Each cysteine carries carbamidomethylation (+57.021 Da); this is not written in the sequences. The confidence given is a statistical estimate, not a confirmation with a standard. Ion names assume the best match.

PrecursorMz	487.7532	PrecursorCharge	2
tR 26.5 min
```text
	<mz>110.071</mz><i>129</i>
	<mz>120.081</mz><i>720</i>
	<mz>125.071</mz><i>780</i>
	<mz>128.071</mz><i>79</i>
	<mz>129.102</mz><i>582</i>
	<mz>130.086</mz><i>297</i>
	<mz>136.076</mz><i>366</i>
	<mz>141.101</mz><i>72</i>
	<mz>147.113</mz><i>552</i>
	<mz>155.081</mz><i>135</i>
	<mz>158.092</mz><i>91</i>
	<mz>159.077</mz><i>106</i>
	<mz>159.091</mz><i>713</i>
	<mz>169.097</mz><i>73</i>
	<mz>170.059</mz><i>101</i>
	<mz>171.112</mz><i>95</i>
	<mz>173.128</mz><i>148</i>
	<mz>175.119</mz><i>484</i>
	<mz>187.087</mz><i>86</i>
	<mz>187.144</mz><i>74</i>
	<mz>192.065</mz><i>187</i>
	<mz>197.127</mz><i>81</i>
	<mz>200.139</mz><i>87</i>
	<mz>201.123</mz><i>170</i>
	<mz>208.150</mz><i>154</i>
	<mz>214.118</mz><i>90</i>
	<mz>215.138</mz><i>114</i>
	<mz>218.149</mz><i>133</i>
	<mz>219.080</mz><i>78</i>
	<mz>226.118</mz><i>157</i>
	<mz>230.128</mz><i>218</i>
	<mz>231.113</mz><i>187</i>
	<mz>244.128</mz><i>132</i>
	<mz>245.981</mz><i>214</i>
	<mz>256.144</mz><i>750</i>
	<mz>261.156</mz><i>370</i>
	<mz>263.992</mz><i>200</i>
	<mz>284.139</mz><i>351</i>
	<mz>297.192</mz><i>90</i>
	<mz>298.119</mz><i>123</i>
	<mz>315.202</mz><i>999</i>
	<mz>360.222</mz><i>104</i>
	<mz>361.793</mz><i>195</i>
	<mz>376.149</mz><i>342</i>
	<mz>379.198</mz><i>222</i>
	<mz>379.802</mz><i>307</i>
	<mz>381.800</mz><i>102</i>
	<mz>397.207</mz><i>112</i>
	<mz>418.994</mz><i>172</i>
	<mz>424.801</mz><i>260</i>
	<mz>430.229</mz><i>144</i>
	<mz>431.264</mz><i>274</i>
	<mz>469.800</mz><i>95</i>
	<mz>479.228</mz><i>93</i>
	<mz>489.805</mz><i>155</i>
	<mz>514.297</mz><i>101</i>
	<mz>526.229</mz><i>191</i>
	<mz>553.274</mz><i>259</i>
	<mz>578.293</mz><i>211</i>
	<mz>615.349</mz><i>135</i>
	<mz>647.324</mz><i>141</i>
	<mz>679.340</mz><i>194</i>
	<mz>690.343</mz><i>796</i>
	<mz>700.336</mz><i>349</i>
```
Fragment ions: 147.113 -> y1 +K; 261.156 -> y2 +N; 360.222 -> y3 +V; 431.264 -> y4 +A; 578.293 -> y5 +M(ox); 679.340 -> y6 +T; 397.207 -> b4; 129.102 -> y1-H2O; 130.086 -> y1-NH3; 244.128 -> y2-NH3; 514.297 -> y5-CH4SO; 615.349 -> y6-CH4SO; 379.198 -> b4-H2O; 526.229 -> b5-H2O; 155.081 -> a2
Suggested sequence: (pyro)-QALTM(ox)AVNK
How sure: 0.99
Mods: cyclisation to pyroglutamate on the N-terminus and oxidation on M5
Calculated mass: 973.4903 Da
Intensity explained: 23%
Backbone bonds with an ion: 6 of 8
Measured neutral mass: 973.492 Da
Stretches of unproven order: Q1-L3

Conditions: The protease used was trypsin. Fragmentation: HCD; instrument: Q Exactive.